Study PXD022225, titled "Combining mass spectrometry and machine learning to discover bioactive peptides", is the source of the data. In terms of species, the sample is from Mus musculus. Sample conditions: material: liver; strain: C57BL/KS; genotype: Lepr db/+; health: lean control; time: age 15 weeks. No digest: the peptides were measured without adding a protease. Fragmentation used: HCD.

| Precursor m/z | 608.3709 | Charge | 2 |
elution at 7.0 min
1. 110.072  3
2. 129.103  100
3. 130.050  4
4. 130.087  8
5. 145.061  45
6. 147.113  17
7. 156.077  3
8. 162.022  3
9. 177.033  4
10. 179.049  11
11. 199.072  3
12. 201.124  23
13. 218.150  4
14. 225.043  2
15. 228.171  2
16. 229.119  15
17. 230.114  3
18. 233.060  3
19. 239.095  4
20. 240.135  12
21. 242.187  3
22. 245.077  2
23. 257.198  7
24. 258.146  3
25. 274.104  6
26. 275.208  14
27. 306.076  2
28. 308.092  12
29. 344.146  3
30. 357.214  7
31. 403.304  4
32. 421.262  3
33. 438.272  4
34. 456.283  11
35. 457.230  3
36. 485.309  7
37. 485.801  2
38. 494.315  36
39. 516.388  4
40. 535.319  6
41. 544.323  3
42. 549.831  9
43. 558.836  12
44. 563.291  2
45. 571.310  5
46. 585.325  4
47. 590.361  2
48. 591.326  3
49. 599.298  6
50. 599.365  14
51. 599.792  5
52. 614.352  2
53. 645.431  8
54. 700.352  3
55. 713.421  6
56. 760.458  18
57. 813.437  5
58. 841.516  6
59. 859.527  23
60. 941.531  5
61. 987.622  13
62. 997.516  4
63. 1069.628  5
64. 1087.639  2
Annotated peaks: {"129.10": "y(1)-18", "130.09": "y(1)-17", "147.11": "y(1)", "201.12": "a(2)", "228.17": "internal KV", "229.12": "b(2)", "240.14": "internal EK-18", "242.19": "internal LK", "245.08": "internal DE", "257.20": "y(2)-18", "258.15": "internal EK", "275.21": "y(2)", "344.15": "internal VDE", "357.21": "b(3)", "403.30": "y(3)", "421.26": "y(7)-18^2", "438.27": "b(4)-18", "456.28": "b(4)", "457.23": "internal VDEL", "485.31": "y(8)-18^2", "485.80": "y(8)-17^2", "494.32": "y(8)^2", "516.39": "y(4)", "535.32": "b(9)^2", "549.83": "y(9)-18^2", "558.84": "y(9)^2", "571.31": "b(5)", "599.37": "parent-18^2", "645.43": "y(5)", "700.35": "b(6)", "760.46": "y(6)", "813.44": "b(7)", "841.52": "y(7)-18", "859.53": "y(7)", "941.53": "b(8)", "987.62": "y(8)", "1069.63": "b(9)"}
Peptide call: VEKVDELKKK, confident
PTMs: none | Chemical formula: C54H98N14O17 | Calculated monoisotopic mass: 1214.7234 Da | Mass error: +3.1 ppm | Intensity explained: 74% | Protein: Acyl-CoA-binding protein (Dbi, P31786) | Location: 75-84 | Species: Mus musculus | Precursor neutral mass: 1214.727 Da